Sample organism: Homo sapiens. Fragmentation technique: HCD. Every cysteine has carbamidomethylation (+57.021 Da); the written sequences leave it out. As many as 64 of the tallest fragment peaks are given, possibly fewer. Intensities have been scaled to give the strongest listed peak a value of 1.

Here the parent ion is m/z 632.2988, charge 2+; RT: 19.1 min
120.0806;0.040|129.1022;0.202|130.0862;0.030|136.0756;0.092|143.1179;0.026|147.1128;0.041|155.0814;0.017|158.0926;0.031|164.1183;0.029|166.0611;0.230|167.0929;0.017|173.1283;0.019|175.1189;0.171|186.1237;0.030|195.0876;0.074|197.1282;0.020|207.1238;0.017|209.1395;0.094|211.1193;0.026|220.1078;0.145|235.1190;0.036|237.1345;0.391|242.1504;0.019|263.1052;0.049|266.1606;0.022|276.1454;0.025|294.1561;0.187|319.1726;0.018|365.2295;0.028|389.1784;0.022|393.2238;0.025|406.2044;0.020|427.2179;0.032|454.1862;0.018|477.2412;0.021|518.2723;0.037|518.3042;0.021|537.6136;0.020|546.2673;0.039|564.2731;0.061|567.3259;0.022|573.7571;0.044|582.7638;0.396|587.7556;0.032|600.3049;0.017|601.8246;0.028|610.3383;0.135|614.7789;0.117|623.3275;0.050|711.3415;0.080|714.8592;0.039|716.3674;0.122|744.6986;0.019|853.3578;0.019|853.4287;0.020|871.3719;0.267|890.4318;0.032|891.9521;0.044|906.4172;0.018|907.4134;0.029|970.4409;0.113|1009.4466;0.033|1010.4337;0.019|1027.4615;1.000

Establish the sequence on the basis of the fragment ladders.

The precursor m/z of 632.2988 at charge 2+ translates to a neutral mass of 1262.583 Da.

y series, C-terminal end first, starting from the mass of water plus a proton (19.018):
y1 175.1189: +156.1011 = R
y3 319.1726: +144.0537 = a gap that fits G + S (order open)
y4 406.2044: +87.0318 = S
y5 477.2412: +71.0368 = A
y6 564.2731: +87.0319 = S
y7 711.3415: +147.0684 = F
y8 871.3719: +160.0304 = C(+57.02)
y9 970.4409: +99.0690 = V
y10 1027.4615: +57.0206 = G
Step from the final y ion to the whole peptide (MH+): 236.13 = a gap that fits H + V (order open)

b ions in order from the N-terminus, measured from a proton (1.007):
b2 237.1345: +236.1272 = a gap that fits H + V (order open)
b3 294.1561: +57.0216 = G
b4 393.2238: +99.0677 = V

Together the steps give <gap 236.1272>GVCFSAS<gap 144.0537>R, with each open stretch written as its mass.

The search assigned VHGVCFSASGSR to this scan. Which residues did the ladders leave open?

VH weighs 236.127, for the gap of 236.1272.
GS weighs 144.053, for the gap of 144.0537.
Peptide mass: 1262.583 Da (calculated).

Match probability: 0.99
Ions assigned: y1 (175.1189) | y3 (319.1726) | y4 (406.2044) | y5 (477.2412) | y6 (564.2731) | y7 (711.3415) | y8 (871.3719) | y9 (970.4409) | y10 (1027.4615) | y11^2 (582.7638) | b2 (237.1345) | b3 (294.1561) | b4 (393.2238) | y1-NH3 (158.0926) | y4-NH3 (389.1784) | y6-H2O (546.2673) | y8-H2O (853.3578) | y10-H2O (1009.4466) | y10-NH3 (1010.4337) | y11-H2O^2 (573.7571) | b3-H2O (276.1454) | a2 (209.1395) | a3 (266.1606) | a4 (365.2295) | internal HG-CO (167.0929) | internal HG (195.0876) | internal HGVC (454.1862) | imm(F) (120.0806)